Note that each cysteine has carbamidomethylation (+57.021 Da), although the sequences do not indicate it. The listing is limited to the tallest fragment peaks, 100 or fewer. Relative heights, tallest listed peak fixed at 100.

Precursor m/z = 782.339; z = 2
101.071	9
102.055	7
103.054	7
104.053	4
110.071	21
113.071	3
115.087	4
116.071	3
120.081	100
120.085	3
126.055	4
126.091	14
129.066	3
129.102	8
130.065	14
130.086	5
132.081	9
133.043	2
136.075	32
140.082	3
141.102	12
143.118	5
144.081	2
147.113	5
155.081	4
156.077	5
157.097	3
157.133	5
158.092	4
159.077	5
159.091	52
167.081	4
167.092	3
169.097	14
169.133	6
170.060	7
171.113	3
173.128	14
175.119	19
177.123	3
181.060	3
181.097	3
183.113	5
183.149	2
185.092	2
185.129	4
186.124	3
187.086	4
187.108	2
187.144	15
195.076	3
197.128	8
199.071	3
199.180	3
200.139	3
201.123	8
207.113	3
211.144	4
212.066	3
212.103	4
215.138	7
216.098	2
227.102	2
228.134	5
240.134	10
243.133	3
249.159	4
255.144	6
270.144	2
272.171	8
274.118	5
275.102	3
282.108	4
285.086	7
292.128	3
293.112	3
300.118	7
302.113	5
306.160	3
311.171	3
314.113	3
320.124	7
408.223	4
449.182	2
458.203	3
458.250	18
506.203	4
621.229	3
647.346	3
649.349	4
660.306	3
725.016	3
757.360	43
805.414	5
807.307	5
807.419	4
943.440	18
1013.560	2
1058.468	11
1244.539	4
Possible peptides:
1. DGFWDWPSDWPR (very strong)
Modified residues: none
Calculated mass: 1562.6579 Da
Bonds covered: 8 of 11
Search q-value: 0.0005
Protein match: BMA-HSP-43, isoform a (Bma-hsp-43, A0A1P6CGY2)
Location: 55-66
Organism: Brugia malayi
Matched peaks:
| m/z | ion |
|---|---|
| 120.081 | F immonium |
| 157.097 | int(PS-CO) |
| 158.092 | y1-NH3 |
| 159.091 | W immonium |
| 167.081 | int(PS-H2O) |
| 175.119 | y1 |
| 185.092 | int(PS) |
| 255.144 | y2-NH3 |
| 272.171 | y2 |
| 282.108 | int(PSD-H2O) |
| 292.128 | a3 |
| 300.118 | int(PSD) |
| 302.113 | b3-H2O |
| 320.124 | b3 |
| 449.182 | int(FWD) |
| 458.250 | y3 |
| 506.203 | b4 |
| 621.229 | b5 |
| 660.306 | y5 |
| 757.360 | y6 |
| 807.307 | b6 |
| 943.440 | y7 |
| 1058.468 | y8 |
| 1244.539 | y9 |

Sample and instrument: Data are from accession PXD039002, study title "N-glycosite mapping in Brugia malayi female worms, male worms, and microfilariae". The sample analysed here came from Brugia malayi. The sample: material: microfilariae; time: microfilariae; treatment: PNGase F deglycosylation in 18O water; extract: total tryptic peptides (no enrichment). The protease here was trypsin. Fragment spectra were generated by HCD and measured on Q Exactive.